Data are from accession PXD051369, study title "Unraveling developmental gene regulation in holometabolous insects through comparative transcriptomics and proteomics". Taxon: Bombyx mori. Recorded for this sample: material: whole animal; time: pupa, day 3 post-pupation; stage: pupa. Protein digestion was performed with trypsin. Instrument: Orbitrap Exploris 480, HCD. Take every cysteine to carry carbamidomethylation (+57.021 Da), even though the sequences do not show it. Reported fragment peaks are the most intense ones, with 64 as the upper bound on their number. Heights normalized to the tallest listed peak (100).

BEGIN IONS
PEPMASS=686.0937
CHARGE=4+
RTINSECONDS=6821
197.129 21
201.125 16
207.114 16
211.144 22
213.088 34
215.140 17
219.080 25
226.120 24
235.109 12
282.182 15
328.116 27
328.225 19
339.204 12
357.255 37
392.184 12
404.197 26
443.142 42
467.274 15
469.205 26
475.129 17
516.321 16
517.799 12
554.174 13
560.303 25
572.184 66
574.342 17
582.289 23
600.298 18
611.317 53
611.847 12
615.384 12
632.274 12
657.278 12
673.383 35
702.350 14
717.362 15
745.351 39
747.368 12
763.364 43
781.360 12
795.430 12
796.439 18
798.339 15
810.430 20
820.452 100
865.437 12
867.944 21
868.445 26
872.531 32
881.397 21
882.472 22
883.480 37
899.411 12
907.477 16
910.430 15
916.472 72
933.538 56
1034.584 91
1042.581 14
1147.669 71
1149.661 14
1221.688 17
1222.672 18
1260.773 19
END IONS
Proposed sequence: ENKDLYFPDDDEILTIFLRPCK
Probability: 99%
Runners-up: none
Molecular formula: C124H189N29O39S; Monoisotopic mass: 2740.3418 Da; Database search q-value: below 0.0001; Taxon: Bombyx mori; Neutral mass: 2740.346 Da; Order not shown by the fragments: E1-L5, D10-I13, P20-K22
Fragment ions: 197.129 internal-LT-H2O, 213.088 internal-PD, 215.140 internal-LT, 235.109 b4-H2O 2+, 328.116 internal-PDD, 328.225 internal-ILT, 392.184 internal-DLY, 404.197 y3, 443.142 internal-PDDD, 467.274 y7 2+, 469.205 b4-H2O, 475.129 internal-DDDE, 517.799 y8 2+, 560.303 y4, 572.184 internal-PDDDE, 574.342 y9 2+, 582.289 b5-H2O, 600.298 b5, 611.317 y15 3+, 673.383 y5, 745.351 b6-H2O, 763.364 b6, 810.430 y13 2+, 820.452 y6, 867.944 y14 2+, 868.445 y14 2+ isotope, 907.477 y15-H2O 2+, 910.430 b7, 916.472 y15 2+, 933.538 y7, 1034.584 y8, 1147.669 y9